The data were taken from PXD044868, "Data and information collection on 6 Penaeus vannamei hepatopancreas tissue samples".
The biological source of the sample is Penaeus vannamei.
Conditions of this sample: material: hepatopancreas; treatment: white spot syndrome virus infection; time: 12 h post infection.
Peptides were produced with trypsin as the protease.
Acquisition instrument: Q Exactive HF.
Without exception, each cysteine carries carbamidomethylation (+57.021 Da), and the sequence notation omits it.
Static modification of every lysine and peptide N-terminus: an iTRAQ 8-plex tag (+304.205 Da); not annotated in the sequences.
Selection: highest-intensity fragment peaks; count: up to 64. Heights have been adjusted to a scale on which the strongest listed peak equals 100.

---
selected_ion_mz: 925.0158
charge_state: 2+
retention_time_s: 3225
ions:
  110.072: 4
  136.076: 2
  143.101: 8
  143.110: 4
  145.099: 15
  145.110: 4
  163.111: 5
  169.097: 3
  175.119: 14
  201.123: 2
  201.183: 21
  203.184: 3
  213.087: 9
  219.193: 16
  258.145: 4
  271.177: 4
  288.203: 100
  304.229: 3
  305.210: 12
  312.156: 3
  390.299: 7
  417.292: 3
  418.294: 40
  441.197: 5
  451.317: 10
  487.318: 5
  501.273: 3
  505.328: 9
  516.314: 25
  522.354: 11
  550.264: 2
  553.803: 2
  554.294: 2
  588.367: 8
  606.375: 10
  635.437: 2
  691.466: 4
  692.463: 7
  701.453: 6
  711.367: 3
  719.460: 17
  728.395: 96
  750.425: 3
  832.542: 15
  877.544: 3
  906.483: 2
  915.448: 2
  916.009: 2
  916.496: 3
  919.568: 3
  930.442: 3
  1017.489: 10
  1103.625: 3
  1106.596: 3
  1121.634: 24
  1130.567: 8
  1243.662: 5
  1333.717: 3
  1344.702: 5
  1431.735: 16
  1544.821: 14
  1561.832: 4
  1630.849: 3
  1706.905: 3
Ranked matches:
1) LSTLISSDPDLDLR (very high)
PTMs: only the fixed ones | Molecular formula: C73[13C]7H137N20[15N]O28 | Mass error: +1.3 ppm | Intensity explained: 74% | Bonds covered: 10 of 13 | Observed mass: 1848.017 Da | Stretches of unproven order: S7-D8, P9-D10, L11-D12
Annotated peaks:
- 288.20: y2
- 728.40: y6
- 418.29: b1
- 516.31: y4
- 1121.63: b8
- 719.46: b4
- 1431.74: y13
- 832.54: b5
- 175.12: y1
- 305.21: intact tag
- 1017.49: y9
- 606.38: b3
- 505.33: b2
- 213.09: internal DP
- 588.37: b3-H2O
- 1130.57: y10
- 390.30: a1
- 701.45: b4-H2O
- 487.32: b2-H2O
- 1344.70: y12
- 441.20: internal DPDL
- 1243.66: y11
- 1561.83: b12
- 271.18: y2-NH3
- 691.47: a4
- 711.37: y6-NH3
- 919.57: b6
- 930.44: y8
- 1103.63: b8-H2O
- 916.50: precursor-NH3(2+)
- 1333.72: b10
- 916.01: precursor-H2O(2+)
- 201.12: internal IS